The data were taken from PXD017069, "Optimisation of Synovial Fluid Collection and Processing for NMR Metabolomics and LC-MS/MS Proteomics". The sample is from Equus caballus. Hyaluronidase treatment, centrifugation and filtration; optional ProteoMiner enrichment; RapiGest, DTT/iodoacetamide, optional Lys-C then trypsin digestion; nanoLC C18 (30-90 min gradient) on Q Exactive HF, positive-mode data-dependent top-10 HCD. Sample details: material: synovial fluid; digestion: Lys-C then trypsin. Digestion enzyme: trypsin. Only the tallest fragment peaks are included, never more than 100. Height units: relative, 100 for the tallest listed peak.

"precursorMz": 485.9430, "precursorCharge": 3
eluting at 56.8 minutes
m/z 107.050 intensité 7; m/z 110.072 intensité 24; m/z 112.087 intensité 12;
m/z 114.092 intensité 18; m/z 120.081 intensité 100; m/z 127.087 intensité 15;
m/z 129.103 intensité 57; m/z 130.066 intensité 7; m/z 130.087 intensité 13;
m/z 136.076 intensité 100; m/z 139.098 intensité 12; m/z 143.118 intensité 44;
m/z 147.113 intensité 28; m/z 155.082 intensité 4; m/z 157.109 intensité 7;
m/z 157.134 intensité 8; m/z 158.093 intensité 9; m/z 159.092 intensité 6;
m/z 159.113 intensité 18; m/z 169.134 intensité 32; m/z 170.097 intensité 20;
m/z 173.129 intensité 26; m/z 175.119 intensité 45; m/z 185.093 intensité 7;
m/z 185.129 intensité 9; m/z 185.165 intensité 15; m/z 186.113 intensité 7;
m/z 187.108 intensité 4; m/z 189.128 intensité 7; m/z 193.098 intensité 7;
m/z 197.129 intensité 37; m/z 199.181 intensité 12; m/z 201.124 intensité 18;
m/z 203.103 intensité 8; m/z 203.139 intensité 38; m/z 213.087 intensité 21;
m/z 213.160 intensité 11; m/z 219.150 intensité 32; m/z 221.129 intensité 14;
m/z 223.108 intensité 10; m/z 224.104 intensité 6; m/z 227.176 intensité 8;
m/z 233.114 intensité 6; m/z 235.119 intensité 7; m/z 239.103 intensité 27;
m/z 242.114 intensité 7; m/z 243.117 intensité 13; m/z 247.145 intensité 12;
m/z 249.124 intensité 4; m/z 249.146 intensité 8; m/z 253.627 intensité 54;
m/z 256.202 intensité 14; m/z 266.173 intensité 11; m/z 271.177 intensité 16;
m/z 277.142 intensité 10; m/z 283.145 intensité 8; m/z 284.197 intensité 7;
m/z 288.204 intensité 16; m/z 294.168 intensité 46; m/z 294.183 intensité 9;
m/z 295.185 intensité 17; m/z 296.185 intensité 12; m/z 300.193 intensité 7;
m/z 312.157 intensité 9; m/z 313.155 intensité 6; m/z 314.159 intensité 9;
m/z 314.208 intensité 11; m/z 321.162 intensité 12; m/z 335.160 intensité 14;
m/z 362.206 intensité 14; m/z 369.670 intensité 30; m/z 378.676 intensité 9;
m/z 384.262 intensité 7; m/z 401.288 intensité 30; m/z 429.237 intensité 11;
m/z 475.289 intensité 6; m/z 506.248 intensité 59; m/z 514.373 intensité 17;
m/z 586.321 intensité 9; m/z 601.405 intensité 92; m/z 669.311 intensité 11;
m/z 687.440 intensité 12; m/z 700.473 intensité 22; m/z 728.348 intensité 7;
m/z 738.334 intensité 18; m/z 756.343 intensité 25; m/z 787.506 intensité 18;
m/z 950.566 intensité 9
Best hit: RHPDYSVSLLLR
Confidence: confident
PTMs: none | Precursor mass error: +5.3 ppm | Share of listed intensity explained: 51% | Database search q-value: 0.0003
Peak annotations: 136.076 imm Y | 601.405 y5 | 506.248 b4 | 253.627 b4++ | 294.168 b2 | 175.119 y1 | 401.288 y3 | 369.670 b6-H2O++ | 173.129 internal SL-CO | 756.343 b6 | 110.072 imm H | 700.473 y6 | 213.087 internal PD | 201.124 internal SL | 787.506 y7 | 738.334 b6-H2O | 514.373 y4 | 271.177 y2-NH3 | 288.204 y2 | 335.160 b5++ | 199.181 internal LL-CO | 112.087 imm R-NH3 | 314.208 internal SLL | 669.311 b5 | 266.173 a2 | 277.142 b2-NH3 | 378.676 b6++ | 950.566 y8 | 158.093 y1-NH3 | 227.176 internal LL | 384.262 y3-NH3 | 185.093 internal PD-CO | 728.348 a6 | 300.193 internal VSL | 235.119 internal HP | 157.109 y1-H2O | 187.108 b3-H2O++